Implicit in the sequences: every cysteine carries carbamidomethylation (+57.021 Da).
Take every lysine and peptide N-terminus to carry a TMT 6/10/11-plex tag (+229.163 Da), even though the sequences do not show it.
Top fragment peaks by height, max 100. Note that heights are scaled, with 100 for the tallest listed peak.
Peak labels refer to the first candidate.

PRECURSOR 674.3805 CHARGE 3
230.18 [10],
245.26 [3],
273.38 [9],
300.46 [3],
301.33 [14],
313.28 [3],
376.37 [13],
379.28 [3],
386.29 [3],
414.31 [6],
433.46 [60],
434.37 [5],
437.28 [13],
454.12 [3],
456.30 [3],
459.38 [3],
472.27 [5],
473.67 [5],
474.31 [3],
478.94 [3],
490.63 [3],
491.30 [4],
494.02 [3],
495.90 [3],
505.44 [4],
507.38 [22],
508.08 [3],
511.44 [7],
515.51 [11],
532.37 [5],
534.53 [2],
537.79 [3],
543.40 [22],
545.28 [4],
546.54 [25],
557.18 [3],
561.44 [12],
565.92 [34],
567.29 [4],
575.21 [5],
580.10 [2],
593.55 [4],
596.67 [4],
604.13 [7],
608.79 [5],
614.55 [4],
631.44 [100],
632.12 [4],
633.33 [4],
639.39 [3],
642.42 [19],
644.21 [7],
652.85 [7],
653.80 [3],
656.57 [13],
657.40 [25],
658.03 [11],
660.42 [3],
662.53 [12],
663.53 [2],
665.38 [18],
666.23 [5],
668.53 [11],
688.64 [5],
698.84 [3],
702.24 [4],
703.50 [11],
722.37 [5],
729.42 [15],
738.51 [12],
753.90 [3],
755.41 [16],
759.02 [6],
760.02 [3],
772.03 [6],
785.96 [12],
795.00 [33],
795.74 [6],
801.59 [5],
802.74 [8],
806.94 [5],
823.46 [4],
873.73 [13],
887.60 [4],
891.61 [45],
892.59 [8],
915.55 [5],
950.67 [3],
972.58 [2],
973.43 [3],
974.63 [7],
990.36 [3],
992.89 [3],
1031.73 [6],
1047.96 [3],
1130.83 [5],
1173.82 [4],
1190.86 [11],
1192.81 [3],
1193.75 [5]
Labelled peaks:
y1 376.37
y2 433.46
y3 546.54
y6 891.61
y13^2 759.02
b1 301.33
b3 505.44
b5 703.50
b8 974.63
b9 1031.73
b10 1130.83
b10^2 565.92
b13^2 738.51
b14^2 795.00
y8-H2O^2 515.51
b9-H2O^2 507.38
b13-H2O^2 729.42
b14-H2O^2 785.96
a1 273.38
b7 or y6-H2O 873.73
prec-H2O^3 668.53
y2 isotope 434.37
y6 isotope 892.59
Match: AM(ox)GVVVATGVN(deam)TEIGK
How sure: 95%
Other contenders: none
Modified residues: oxidation on M2 and deamidation on N11
Chemical formula: C82[13C]8H155N19[15N]2O28S
Precursor error: -4.1 ppm
Protein match: Sarcoplasmic/endoplasmic reticulum calcium ATPase 2 (Atp2a2, O55143)
Residues: 219-234
Species: Mus musculus
Precursor neutral mass: 2020.120 Da
Order taken from the database: M2-G3, V6-T8, N11-E13

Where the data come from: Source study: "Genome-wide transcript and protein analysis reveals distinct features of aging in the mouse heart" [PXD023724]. Taxonomy: Mus musculus. Cross-sectional aging study of hearts from genetically diverse Diversity Outbred mice at 6, 12 and 18 months of age, combining transcriptome and TMT proteome data to find age-related changes and genetic loci modulating them. Ten mice of mixed age and sex were labelled per TMT 10-plex batch, and each batch was fractionated. Recorded for this sample: strain: Diversity Outbred; material: heart; mixed in run: 10 mice of ages 6, 12 and 18 months, both sexes. Proteins were digested with trypsin. The measurements used Orbitrap Fusion as the mass spectrometer and CID for fragmentation. Fragment tolerance: 0.5 m/z.